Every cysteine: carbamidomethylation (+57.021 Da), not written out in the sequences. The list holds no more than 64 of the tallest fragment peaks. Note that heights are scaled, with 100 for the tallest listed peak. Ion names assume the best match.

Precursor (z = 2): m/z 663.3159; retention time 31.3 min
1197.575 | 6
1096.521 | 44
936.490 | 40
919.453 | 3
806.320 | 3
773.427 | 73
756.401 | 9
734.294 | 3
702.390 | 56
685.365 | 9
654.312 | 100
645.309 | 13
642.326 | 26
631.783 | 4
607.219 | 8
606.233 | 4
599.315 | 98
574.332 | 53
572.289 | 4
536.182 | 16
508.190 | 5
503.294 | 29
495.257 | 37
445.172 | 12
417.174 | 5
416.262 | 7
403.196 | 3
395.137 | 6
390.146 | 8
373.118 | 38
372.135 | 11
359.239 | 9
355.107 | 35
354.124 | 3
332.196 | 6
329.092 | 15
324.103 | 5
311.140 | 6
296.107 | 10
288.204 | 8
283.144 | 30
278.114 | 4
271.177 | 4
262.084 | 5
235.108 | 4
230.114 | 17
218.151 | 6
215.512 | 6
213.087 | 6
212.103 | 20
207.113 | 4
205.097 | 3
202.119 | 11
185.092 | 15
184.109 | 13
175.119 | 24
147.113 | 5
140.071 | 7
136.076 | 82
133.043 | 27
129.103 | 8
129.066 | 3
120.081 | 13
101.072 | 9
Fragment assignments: 175.12 y1, 288.20 y2, 416.26 y3, 503.29 y4, 574.33 y5, 702.39 y6, 773.43 y7, 936.49 y8, 1096.52 y9, 1197.58 y10, 230.11 b2, 390.15 b3, 271.18 y2-NH3, 685.37 y6-NH3, 756.40 y7-NH3, 212.10 b2-H2O, 213.09 b2-NH3, 372.14 b3-H2O, 373.12 b3-NH3, 536.18 b4-NH3, 606.23 b5-H2O, 607.22 b5-NH3, 734.29 b6-H2O, 806.32 b7-NH3, 101.07 a1, 202.12 a2, 654.31 precursor-H2O^2, 207.11 internal YA-CO, 235.11 internal YA, 262.08 internal TC, 296.11 internal CY-CO, 324.10 internal CY, 395.14 internal CYA, 133.04 imm(C(cam)), 136.08 imm(Y)
Candidate peptides:
#1 QTCYAQASQIR, 99%
Modifications: only the fixed ones; Calculated mass: 1324.6194 Da; Mass error: -1.6 ppm; Share of listed intensity explained: 66%; Bonds covered: 10 of 10; Neutral mass: 1324.617 Da

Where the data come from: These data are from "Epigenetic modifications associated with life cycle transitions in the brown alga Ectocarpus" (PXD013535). The sample is from Ectocarpus siliculosus. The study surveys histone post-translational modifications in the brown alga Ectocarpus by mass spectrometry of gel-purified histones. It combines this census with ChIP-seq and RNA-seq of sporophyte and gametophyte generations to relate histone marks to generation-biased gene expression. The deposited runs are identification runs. Protease for the digest: trypsin. Spectra were recorded on Q Exactive HF-X using HCD fragmentation.